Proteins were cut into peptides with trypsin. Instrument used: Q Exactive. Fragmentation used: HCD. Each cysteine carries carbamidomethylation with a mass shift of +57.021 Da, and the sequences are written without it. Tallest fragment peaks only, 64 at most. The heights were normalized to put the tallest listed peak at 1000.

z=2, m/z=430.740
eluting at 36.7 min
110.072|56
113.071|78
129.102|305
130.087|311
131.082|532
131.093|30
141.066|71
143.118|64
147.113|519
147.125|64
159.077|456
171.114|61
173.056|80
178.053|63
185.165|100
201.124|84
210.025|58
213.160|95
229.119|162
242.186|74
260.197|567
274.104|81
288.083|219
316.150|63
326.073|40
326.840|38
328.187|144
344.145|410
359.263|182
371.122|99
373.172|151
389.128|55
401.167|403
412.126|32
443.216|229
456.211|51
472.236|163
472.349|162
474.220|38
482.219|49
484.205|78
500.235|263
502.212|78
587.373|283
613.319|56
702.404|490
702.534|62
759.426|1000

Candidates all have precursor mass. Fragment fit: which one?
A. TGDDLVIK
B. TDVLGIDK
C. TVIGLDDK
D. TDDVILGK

It is A, TGDDLVIK.

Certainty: 0.99
Fragment matches: 147.11 y1 +K; 260.20 y2 +I; 359.26 y3 +V; 472.35 y4 +L; 587.37 y5 +D; 702.40 y6 +D; 759.43 y7 +G; 159.08 b2 +TG; 274.10 b3 +D; 389.13 b4 +D; 502.21 b5 +L; 129.10 y1-H2O; 130.09 y1-NH3; 242.19 y2-H2O; 141.07 b2-H2O; 371.12 b4-H2O; 484.21 b5-H2O; 131.08 a2; 474.22 a5; 173.06 int. GD; 185.17 int. LV-CO; 201.12 int. DL-CO; 213.16 int. LV; 229.12 int. DL; 288.08 int. GDD; 328.19 int. DLV; 344.15 int. DDL; 401.17 int. GDDL; 443.22 int. DDLV